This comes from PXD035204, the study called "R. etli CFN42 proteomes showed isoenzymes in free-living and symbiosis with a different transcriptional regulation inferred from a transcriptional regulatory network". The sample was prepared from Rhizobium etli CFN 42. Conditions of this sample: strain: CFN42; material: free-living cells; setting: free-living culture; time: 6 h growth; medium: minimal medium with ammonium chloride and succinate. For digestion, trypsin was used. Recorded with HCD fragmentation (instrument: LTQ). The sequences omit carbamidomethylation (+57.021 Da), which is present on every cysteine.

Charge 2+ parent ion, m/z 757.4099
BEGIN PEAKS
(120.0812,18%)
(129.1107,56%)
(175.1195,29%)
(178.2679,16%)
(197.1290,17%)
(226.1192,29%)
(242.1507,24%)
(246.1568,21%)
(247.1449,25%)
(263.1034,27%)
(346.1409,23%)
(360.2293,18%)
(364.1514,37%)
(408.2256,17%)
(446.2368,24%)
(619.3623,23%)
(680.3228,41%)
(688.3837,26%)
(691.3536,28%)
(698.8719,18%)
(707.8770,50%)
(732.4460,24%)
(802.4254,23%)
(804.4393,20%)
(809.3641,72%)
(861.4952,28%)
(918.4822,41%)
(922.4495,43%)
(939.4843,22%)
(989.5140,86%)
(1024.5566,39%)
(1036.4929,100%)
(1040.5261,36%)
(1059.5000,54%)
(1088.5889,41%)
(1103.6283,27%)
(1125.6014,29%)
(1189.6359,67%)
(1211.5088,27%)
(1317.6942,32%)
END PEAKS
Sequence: VPQTVANLTFGGPGR [confident, 99%]
Formula: C67H108N20O20
Calculated mass: 1512.8049 Da
Intensity explained: 34%
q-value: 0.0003
Protein match: Probable gluconolactonase protein (RHE_PF00485, Q2JYG1)
Position in protein: 266-280
Species: Rhizobium etli
Precursor neutral mass: 1512.805 Da
Peak identities:
  120.08 imm. F
  175.12 y(1)
  197.13 b(2)
  408.23 b(4)-H2O
  691.35 y(7)
  698.87 y(14)-H2O^2+
  707.88 y(14)^2+
  804.44 y(8)
  918.48 y(9)
  989.51 y(10)
  1088.59 y(11)
  1189.64 y(12)
  1317.69 y(13)